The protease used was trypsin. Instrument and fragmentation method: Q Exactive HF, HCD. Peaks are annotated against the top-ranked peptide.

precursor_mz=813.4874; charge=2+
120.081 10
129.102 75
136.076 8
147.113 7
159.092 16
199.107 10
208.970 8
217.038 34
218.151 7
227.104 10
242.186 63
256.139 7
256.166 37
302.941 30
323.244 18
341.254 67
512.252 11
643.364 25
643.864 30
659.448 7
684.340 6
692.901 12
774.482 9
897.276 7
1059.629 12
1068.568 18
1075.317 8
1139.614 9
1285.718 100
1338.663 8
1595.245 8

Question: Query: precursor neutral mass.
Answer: Multiplying (m/z − 1.00728) by 2 gives a neutral mass of 1624.960 Da.

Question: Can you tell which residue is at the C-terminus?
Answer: Lysine (K)

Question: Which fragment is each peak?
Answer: {"129.102": "y1-H2O", "147.113": "y1", "159.092": "imm W", "199.107": "int PE-CO", "218.151": "y2", "227.104": "int PE", "242.186": "b2", "323.244": "b3-H2O", "341.254": "b3", "512.252": "int VPEW", "643.364": "y11(2+)", "643.864": "y11(2+) isotope", "659.448": "y6", "692.901": "y12(2+)", "774.482": "y7", "1059.629": "y9", "1068.568": "b9", "1285.718": "y11"}

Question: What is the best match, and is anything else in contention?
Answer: LKVPEWVDTVKLAK 99%

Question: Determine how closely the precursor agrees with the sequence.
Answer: The theoretical m/z is 813.4849, which gives an error of +3.1 ppm.

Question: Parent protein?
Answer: Small ribosomal subunit protein eS19 (RPS19, P39019), residues 28 to 41.